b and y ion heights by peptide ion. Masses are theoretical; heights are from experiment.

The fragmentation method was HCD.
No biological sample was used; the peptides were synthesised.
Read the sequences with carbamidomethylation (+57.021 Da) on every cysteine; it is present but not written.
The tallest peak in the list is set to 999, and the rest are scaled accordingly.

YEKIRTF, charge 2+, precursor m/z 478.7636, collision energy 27
mz 664.414 intensity 999 (y(5))
mz 332.711 intensity 350 (y(5)^2)
mz 536.319 intensity 350 (y(4))
mz 793.457 intensity 290 (y(6))
mz 293.113 intensity 280 (b(2))
mz 166.086 intensity 180 (y(1))
mz 423.235 intensity 170 (y(3))
mz 397.232 intensity 160 (y(6)^2)
mz 396.224 intensity 60 (b(6)^2)
mz 534.292 intensity 40 (b(4))
mz 267.134 intensity 30 (y(2))
mz 690.393 intensity 30 (b(5))
mz 421.208 intensity 20 (b(3))

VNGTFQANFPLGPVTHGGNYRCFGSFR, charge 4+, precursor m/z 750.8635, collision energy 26
mz 1011.492 intensity 999 (y(18)^2)
mz 674.664 intensity 770 (y(18)^3)
mz 906.423 intensity 603 (y(16)^2)
mz 877.913 intensity 458 (y(15)^2)
mz 214.119 intensity 312 (b(2))
mz 604.618 intensity 312 (y(16)^3)
mz 962.965 intensity 229 (y(17)^2)
mz 723.686 intensity 208 (y(19)^3)
mz 585.611 intensity 187 (y(15)^3)
mz 660.799 intensity 187 (y(11)^2)
mz 779.852 intensity 187 (y(13)^2)
mz 136.074 intensity 166 (Y immonium)
mz 743.371 intensity 146 (b(21)^3)
mz 832.395 intensity 146 (b(8))
mz 175.119 intensity 125 (y(1))
mz 271.140 intensity 125 (b(3))
mz 729.328 intensity 125 (y(12)^2)
mz 829.386 intensity 125 (y(14)^2)
mz 979.463 intensity 125 (b(9))
mz 1142.047 intensity 125 (y(20)^2)
mz 372.188 intensity 83 (b(4))
mz 520.237 intensity 83 (y(13)^3)
mz 785.380 intensity 83 (y(21)^3)
mz 877.089 intensity 83 (y(23)^3)
mz 929.778 intensity 83 (y(25)^3)
mz 647.315 intensity 62 (b(6))
mz 718.352 intensity 62 (b(7))
mz 828.066 intensity 62 (y(22)^3)
mz 1085.026 intensity 62 (y(19)^2)
mz 1177.566 intensity 62 (y(21)^2)
mz 519.256 intensity 42 (b(5))
mz 761.701 intensity 42 (y(20)^3)
mz 613.309 intensity 21 (y(5))
mz 1076.516 intensity 21 (b(10))

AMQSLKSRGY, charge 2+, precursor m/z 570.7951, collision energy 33
mz 810.447 intensity 999 (y(7))
mz 938.505 intensity 569 (y(8))
mz 610.331 intensity 500 (y(5))
mz 535.277 intensity 410 (y(9)^2)
mz 482.236 intensity 370 (y(4))
mz 469.756 intensity 330 (y(8)^2)
mz 182.081 intensity 320 (y(1))
mz 723.415 intensity 320 (y(6))
mz 203.085 intensity 160 (b(2))
mz 331.143 intensity 120 (b(3))
mz 405.727 intensity 90 (y(7)^2)
mz 418.175 intensity 80 (b(4))
mz 451.747 intensity 80 (b(8)^2)
mz 395.204 intensity 50 (y(3))

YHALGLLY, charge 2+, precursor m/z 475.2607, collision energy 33
mz 182.081 intensity 999 (y(1))
mz 655.356 intensity 899 (b(6))
mz 542.272 intensity 430 (b(5))
mz 301.130 intensity 320 (b(2))
mz 372.167 intensity 280 (b(3))
mz 768.440 intensity 150 (b(7))
mz 295.165 intensity 140 (y(2))
mz 485.251 intensity 100 (b(4))

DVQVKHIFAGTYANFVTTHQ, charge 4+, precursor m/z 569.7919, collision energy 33
mz 486.231 intensity 999 (y(4))
mz 284.135 intensity 609 (y(2))
mz 585.299 intensity 490 (y(5))
mz 147.076 intensity 260 (y(1))
mz 343.161 intensity 260 (b(3))
mz 598.825 intensity 220 (b(11)^2)
mz 385.183 intensity 210 (y(3))
mz 772.896 intensity 210 (b(14)^2)
mz 215.103 intensity 160 (b(2))
mz 680.356 intensity 160 (b(12)^2)
mz 715.875 intensity 130 (b(13)^2)
mz 732.367 intensity 110 (y(6))
mz 442.230 intensity 80 (b(4))
mz 707.383 intensity 80 (b(6))
mz 846.410 intensity 80 (y(7))
mz 293.153 intensity 50 (y(5)^2)
mz 548.301 intensity 50 (b(10)^2)
mz 820.468 intensity 50 (b(7))
mz 484.272 intensity 40 (b(8)^2)
mz 519.790 intensity 40 (b(9)^2)
mz 243.619 intensity 30 (y(4)^2)
mz 967.536 intensity 30 (b(8))
mz 1038.573 intensity 30 (b(9))
mz 366.687 intensity 20 (y(6)^2)
mz 410.737 intensity 20 (b(7)^2)
mz 1196.642 intensity 20 (b(11))
mz 1095.595 intensity 10 (b(10))

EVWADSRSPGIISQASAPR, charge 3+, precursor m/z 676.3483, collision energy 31
mz 899.963 intensity 999 (y(17)^2)
mz 716.369 intensity 739 (y(7))
mz 806.924 intensity 549 (y(16)^2)
mz 713.892 intensity 529 (y(14)^2)
mz 501.278 intensity 450 (y(5))
mz 771.405 intensity 360 (y(15)^2)
mz 430.241 intensity 300 (y(4))
mz 629.337 intensity 250 (y(6))
mz 829.453 intensity 250 (y(8))
mz 229.118 intensity 160 (b(2))
mz 1198.585 intensity 120 (b(11))
mz 272.172 intensity 100 (y(2))
mz 1085.501 intensity 80 (b(10))
mz 343.209 intensity 60 (y(3))
mz 175.119 intensity 30 (y(1))
mz 415.198 intensity 30 (b(3))
mz 486.235 intensity 30 (b(4))
mz 999.558 intensity 30 (y(10))
mz 1183.643 intensity 30 (y(12))
mz 315.172 intensity 20 (y(6)^2)
mz 358.688 intensity 20 (y(7)^2)
mz 599.796 intensity 20 (b(11)^2)
mz 799.402 intensity 20 (b(15)^2)
mz 931.427 intensity 20 (b(8))
mz 1096.611 intensity 20 (y(11))